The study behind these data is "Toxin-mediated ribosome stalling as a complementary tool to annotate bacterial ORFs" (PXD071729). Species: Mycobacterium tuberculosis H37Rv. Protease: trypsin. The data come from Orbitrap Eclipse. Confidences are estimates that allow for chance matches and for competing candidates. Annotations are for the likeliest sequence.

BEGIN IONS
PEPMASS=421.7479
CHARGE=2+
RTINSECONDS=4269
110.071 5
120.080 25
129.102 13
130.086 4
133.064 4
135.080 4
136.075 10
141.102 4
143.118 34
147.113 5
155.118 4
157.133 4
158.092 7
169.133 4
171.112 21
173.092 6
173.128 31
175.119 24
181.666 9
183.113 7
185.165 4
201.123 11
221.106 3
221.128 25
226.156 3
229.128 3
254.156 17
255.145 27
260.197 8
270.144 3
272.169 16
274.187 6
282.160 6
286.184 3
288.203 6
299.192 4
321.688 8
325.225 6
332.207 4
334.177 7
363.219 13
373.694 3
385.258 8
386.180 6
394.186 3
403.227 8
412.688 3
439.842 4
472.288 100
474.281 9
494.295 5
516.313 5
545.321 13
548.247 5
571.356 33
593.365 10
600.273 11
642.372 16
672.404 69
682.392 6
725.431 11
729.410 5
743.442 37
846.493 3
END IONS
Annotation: 158.092 = y1-NH3, 173.128 = a2, 175.119 = y1, 183.113 = b2-H2O, 201.123 = b2, 288.203 = y2, 321.688 = y5 2+, 474.281 = y3, 545.321 = y4, 642.372 = y5, 729.410 = y6
ID: ISPAWLR, 99%
Modifications: none
Precursor mass error: +0.3 ppm
Intensity explained: 18%
Backbone bonds with an ion: 6 of 6
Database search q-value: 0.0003
Source protein: Uncharacterized protein (Rv2474c, I6X4D6)
Position in protein: 191-197
Residues whose order the peaks leave open: none